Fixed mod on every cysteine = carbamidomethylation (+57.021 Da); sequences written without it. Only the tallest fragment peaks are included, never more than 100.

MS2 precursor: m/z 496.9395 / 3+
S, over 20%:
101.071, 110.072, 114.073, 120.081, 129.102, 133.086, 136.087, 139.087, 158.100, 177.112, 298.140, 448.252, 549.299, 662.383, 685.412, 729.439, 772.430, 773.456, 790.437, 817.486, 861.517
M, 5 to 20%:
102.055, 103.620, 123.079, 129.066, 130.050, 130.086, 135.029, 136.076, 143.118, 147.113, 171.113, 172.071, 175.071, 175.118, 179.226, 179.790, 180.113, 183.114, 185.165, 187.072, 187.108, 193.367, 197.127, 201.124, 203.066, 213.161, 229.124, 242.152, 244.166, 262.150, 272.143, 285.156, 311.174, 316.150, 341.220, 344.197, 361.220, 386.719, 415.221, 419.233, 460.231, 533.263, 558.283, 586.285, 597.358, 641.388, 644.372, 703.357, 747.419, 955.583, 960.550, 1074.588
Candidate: DSLVNGLQLTSVSR
Estimated confidence: 0.99
PTMs: none
Precursor mass error: +1.5 ppm
Share of listed intensity explained: 42%
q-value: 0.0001
Organism: Saccharomyces cerevisiae
Neutral mass: 1487.797 Da
Labelled peaks: 101.071 Q immonium, 175.071 a2+, 175.118 y1+, 203.066 b2+, 262.150 y2+, 285.156 int(NGL), 298.140 b3-H2O+, 316.150 b3+, 361.220 y3+, 386.719 y7-H2O++, 415.221 b4+, 448.252 y4+, 549.299 y5+, 586.285 b6+, 644.372 y6-H2O+, 662.383 y6+, 772.430 y7-H2O+, 790.437 y7+, 960.550 y9+, 1074.588 y10+

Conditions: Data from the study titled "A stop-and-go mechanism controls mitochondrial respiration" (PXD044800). This one is from Saccharomyces cerevisiae. Sample conditions: material: mitochondria. Digestion of the proteins employed trypsin. Spectra were acquired on Orbitrap Exploris 480.